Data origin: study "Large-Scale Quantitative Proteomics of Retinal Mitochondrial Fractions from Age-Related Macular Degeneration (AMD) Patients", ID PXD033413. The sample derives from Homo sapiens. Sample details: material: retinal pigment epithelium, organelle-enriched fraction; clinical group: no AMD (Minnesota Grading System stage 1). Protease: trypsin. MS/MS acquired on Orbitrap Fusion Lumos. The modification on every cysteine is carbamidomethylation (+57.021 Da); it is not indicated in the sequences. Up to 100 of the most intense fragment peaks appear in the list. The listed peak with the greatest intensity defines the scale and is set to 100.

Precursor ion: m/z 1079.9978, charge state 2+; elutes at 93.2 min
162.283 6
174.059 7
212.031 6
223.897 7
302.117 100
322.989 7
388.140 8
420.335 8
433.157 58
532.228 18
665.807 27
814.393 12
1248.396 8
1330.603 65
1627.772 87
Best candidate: (+42.01)-MQMVPSLPPASECAGEEKR [90%]
Molecular formula: C89H147N25O31S3; Theoretical neutral mass: 2157.9857 Da; Matched intensity: 88%; Cleavages seen: 5 of 18; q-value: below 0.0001; Protein match: Phospholipid-transporting ATPase IG (ATP11C, Q8NB49); Protein's organism: Homo sapiens; Precursor neutral mass: 2157.981 Da
Fragment assignments:
b2	302.117
y15	1627.772
y12	1330.603
b3	433.157
y12^2+	665.807
b4	532.228
y15^2+	814.393
b1	174.059